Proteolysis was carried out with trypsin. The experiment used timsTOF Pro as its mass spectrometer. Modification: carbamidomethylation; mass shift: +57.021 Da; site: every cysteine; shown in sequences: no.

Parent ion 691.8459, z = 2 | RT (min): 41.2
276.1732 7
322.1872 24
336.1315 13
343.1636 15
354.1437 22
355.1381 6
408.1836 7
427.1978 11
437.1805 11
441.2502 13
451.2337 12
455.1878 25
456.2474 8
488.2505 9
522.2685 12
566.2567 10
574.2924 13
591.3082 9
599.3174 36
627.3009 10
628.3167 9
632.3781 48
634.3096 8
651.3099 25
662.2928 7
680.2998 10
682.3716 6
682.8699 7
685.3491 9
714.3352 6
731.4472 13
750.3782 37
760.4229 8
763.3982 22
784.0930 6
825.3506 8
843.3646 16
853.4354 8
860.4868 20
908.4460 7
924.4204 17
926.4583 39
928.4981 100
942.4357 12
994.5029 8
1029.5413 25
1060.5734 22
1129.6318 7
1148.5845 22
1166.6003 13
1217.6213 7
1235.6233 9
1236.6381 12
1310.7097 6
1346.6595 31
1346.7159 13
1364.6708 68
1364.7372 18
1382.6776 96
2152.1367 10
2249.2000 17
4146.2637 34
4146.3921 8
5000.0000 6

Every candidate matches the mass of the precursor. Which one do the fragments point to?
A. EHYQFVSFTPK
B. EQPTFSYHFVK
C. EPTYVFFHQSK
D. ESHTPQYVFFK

D
b and y ions matched: 0 for A, 0 for B, 0 for C and 9 for D.

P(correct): 0.99
Labelled peaks: y3 441.2502; y7 928.4981; y8 1029.5413; y9 1166.6003; b3 354.1437; b4 455.1878; b6 680.2998; b7 843.3646; b8 942.4357; y2-H2O 276.1732; y9-H2O 1148.5845; y10-H2O 1235.6233; b3-H2O 336.1315; b4-H2O 437.1805; b6-H2O 662.2928; b7-H2O 825.3506; b8-H2O 924.4204; precursor 1382.6776; internal PQYV 488.2505